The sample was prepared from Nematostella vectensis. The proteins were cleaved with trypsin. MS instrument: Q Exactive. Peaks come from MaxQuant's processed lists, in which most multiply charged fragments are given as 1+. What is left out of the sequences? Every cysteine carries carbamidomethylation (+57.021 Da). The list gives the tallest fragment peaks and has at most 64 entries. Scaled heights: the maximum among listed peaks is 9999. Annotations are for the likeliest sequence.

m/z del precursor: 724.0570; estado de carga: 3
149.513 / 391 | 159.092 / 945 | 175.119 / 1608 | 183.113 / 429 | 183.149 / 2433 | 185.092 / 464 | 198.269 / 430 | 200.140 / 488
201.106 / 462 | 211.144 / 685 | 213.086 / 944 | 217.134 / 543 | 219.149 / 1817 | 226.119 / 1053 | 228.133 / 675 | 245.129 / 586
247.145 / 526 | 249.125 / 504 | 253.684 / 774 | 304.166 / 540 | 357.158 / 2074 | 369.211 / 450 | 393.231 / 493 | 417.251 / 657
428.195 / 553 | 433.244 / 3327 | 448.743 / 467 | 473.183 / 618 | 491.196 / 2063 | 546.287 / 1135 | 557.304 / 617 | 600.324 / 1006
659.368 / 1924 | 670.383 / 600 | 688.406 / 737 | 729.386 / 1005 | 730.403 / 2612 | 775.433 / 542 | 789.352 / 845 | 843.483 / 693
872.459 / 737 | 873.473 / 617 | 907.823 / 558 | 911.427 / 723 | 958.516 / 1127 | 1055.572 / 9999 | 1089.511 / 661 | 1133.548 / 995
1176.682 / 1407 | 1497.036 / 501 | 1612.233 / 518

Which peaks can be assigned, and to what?
175.119: y1
546.287: y4
659.368: y5
730.403: y6
843.483: y7
958.516: y8
1055.572: y9
247.145: b2
304.166: b3
417.251: b4
688.406: b7
557.304: b6-H2O
670.383: b7-H2O
219.149: a2
183.149: int LP-CO
185.092: int PD-CO
211.144: int LP
213.086: int PD
228.133: int GLG
357.158: int PMQ
369.211: int GTLP
428.195: int PMQA

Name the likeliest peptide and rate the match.
FVGLGTLPMQAPDLALEELR (prob. 99%)

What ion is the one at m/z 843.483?
At m/z 843.483 the ion is y7, which denotes the last 7 residues (LALEELR), charge 1+.

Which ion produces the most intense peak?
The annotation at m/z 1055.572 is y9, which stands for the last 9 residues (PDLALEELR), charge 1+.

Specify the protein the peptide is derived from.
2-amino-3-carboxymuconate-6-semialdehyde decarboxylase (NEMVEDRAFT_v1g126268, A7SPM0), residues 114 to 133.